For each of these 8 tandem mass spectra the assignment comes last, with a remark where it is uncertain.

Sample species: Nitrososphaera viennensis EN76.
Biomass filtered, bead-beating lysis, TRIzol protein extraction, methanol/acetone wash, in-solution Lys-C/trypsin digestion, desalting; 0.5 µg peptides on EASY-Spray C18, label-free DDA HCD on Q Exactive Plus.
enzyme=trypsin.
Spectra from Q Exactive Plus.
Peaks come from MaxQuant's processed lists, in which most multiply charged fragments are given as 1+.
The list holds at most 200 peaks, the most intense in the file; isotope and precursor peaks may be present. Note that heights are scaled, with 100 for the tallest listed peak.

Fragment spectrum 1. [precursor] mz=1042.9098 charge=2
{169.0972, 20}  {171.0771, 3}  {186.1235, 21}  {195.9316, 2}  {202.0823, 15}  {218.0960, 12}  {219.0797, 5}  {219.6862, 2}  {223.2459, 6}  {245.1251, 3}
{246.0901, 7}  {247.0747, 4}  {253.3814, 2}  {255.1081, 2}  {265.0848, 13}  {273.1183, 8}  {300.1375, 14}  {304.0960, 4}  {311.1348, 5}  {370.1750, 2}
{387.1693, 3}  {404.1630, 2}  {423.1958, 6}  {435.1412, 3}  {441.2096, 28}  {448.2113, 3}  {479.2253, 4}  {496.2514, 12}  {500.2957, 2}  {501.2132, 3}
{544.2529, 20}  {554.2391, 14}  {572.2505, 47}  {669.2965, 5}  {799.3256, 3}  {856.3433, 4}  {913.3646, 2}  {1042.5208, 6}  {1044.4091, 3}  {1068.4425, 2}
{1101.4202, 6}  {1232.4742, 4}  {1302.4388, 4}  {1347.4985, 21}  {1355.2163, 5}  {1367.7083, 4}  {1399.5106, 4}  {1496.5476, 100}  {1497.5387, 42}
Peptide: unknown
Precursor neutral mass: 2083.805 Da

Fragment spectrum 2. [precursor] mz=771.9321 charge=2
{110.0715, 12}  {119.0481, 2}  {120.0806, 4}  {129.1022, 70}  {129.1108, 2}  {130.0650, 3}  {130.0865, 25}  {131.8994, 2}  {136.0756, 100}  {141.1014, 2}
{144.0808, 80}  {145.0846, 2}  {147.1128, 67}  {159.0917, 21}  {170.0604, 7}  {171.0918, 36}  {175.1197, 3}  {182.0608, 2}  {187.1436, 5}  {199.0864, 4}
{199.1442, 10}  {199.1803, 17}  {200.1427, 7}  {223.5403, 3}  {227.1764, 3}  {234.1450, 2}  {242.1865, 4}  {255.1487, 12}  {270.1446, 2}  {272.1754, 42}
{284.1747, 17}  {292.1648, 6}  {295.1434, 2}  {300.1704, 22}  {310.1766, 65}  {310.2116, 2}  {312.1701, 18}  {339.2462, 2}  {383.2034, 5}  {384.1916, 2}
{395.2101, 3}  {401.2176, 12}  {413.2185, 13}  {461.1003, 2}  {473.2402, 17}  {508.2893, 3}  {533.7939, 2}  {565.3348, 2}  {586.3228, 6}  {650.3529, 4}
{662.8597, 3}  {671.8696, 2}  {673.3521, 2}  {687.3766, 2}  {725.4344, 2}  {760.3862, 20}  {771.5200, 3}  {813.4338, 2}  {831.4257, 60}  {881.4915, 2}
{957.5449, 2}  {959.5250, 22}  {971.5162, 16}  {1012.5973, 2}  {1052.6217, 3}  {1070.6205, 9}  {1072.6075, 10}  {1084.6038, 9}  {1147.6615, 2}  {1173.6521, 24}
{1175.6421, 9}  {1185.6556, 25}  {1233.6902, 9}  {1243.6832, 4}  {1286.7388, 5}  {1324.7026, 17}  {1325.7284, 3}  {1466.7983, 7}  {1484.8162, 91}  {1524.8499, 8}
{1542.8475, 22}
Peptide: no confident match
Precursor neutral mass: 1541.850 Da

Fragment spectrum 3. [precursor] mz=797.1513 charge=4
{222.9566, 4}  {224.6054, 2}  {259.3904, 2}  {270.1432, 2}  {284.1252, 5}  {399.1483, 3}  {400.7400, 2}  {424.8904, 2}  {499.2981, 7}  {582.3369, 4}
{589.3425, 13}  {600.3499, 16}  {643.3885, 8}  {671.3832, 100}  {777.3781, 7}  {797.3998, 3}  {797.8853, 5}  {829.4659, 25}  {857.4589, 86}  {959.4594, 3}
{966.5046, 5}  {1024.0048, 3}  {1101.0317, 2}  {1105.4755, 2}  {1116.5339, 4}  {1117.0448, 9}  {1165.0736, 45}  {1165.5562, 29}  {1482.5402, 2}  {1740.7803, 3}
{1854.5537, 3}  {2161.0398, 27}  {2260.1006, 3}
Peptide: ERAKEIGLANIIEFEEGDAESFHLPSQR
P(correct): 60%
Precursor neutral mass: 3184.576 Da
Identified fragments: 582.3369 y5-H2O+, 589.3425 b11-H2O++, 600.3499 y5+, 857.4589 b15++, 1101.0317 y19-NH3++

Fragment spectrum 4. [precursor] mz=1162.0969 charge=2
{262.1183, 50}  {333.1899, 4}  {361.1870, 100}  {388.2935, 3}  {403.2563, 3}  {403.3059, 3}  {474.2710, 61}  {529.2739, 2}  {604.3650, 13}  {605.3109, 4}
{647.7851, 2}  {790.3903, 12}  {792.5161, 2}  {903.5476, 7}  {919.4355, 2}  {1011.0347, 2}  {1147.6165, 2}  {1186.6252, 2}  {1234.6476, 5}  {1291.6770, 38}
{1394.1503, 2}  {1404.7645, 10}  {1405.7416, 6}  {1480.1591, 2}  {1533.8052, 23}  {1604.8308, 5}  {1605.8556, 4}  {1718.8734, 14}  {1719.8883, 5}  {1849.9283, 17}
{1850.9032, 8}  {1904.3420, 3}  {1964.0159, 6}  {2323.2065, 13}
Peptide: unassigned
Precursor neutral mass: 2322.179 Da

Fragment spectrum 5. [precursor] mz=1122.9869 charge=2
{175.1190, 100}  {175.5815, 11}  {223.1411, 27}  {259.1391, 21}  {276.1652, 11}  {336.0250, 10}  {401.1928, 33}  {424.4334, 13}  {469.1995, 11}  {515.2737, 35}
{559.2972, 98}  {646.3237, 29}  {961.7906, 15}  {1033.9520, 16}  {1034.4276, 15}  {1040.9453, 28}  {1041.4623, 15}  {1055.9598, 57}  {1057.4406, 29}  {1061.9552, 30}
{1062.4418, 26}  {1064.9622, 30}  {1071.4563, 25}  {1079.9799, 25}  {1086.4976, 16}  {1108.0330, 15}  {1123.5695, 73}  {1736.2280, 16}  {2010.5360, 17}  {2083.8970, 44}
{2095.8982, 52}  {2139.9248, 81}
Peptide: unidentified
Precursor neutral mass: 2243.959 Da

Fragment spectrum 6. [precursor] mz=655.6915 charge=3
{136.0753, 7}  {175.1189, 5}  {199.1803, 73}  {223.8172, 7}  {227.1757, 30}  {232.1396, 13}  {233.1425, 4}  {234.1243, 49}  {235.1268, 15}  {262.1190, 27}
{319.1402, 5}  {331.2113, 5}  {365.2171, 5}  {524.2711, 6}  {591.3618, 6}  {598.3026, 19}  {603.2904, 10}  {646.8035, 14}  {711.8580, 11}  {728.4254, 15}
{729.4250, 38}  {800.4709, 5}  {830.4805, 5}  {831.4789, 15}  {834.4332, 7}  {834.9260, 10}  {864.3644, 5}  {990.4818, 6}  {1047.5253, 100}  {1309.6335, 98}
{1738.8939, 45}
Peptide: LLAGGMHKEDLNLQQAVK
P(correct): 60%
Precursor neutral mass: 1964.053 Da
Identified fragments: 199.1803 a2+, 227.1757 b2+, 800.4709 y7+, 834.4332 y15++, 1738.8939 y16+

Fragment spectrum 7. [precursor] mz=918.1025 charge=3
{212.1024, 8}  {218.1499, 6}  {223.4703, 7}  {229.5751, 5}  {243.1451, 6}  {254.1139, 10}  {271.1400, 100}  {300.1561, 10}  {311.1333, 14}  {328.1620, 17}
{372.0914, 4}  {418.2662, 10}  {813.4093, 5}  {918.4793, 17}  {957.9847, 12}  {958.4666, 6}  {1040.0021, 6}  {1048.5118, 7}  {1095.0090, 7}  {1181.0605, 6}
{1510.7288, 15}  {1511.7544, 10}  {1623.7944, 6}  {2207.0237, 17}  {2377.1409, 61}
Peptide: no confident match
Precursor neutral mass: 2751.286 Da

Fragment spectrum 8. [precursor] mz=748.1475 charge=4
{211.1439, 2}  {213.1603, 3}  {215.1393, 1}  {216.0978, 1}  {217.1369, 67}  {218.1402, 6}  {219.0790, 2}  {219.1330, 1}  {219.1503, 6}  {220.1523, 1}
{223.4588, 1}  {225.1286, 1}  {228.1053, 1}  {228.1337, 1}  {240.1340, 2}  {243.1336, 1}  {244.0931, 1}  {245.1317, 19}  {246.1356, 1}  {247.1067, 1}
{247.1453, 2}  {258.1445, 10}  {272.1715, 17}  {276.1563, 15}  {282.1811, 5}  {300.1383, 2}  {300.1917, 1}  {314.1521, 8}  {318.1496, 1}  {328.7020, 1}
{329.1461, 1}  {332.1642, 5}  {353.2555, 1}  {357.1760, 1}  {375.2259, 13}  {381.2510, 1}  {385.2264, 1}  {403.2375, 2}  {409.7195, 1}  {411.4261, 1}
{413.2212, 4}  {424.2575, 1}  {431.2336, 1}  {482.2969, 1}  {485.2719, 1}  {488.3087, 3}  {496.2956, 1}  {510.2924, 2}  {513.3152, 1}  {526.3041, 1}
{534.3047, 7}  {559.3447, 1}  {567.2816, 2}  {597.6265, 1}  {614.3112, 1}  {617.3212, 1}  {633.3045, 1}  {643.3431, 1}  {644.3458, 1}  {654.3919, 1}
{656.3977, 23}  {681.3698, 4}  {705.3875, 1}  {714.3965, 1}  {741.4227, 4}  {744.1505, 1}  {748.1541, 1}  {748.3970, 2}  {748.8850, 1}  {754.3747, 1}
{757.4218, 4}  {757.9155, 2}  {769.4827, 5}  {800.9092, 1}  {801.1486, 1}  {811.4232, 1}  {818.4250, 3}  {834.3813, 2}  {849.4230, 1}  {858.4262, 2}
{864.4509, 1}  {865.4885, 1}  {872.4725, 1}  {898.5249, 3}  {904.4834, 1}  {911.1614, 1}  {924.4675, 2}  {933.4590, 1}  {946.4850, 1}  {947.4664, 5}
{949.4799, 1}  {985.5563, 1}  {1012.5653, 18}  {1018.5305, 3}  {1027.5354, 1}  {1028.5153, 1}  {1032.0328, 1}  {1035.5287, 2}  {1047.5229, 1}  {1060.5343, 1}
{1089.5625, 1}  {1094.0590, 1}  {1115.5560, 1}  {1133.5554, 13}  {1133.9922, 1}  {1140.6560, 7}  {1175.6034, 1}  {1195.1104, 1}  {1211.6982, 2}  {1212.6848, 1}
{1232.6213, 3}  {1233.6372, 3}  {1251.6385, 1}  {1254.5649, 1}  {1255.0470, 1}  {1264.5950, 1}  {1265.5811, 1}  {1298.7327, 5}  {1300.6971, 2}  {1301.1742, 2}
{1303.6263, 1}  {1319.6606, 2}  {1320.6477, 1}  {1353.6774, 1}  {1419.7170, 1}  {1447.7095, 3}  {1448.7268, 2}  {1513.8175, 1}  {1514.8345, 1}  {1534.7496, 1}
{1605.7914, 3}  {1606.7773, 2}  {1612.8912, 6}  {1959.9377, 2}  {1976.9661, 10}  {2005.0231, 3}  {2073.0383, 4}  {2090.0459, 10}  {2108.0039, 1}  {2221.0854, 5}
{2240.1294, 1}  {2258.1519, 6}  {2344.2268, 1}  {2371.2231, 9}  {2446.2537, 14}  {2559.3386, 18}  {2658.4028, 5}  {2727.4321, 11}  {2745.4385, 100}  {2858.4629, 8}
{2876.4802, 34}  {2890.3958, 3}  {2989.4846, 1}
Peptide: unidentified
Precursor neutral mass: 2988.561 Da